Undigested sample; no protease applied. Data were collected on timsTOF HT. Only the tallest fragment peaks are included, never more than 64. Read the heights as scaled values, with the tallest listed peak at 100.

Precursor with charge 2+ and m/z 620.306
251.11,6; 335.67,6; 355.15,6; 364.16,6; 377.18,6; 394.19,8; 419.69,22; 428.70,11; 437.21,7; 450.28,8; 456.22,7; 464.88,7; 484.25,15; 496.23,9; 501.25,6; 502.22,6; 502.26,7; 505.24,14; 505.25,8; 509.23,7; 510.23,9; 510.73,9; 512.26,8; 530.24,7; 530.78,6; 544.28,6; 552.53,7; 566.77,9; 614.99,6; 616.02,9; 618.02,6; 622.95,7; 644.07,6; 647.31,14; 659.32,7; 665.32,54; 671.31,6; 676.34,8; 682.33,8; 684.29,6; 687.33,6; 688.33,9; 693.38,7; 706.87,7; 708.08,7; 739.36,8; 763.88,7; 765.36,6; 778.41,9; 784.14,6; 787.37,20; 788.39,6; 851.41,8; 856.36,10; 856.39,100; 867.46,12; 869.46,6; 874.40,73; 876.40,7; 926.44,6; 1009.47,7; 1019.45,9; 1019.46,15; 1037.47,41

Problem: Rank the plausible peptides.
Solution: [Acetyl]-GSWKTGQSYLA
Assignment confidence: 99%

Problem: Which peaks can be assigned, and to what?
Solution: 739.36 y_7 | 867.46 y_8 | 501.25 b_4 | 659.32 b_6 | 787.37 b_7 | 394.19 b_7++ | 874.40 b_8 | 1037.47 b_9 | 856.39 b_8-H2O | 428.70 b_8-H2O++ | 1019.46 b_9-H2O | 510.23 b_9-H2O++ | 510.73 b_9-NH3++ | 566.77 b_10-H2O++ | 1009.47 a_9

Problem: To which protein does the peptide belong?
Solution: Peroxisomal trans-2-enoyl-CoA reductase (Pecr, Q99MZ7), residues 2 to 12.

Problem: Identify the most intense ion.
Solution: The identity of the m/z 856.39 peak is b_8-H2O: the first 8 residues (GSWKTGQS), charge 1+ after loss of water.

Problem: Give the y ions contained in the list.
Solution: y7 and y8.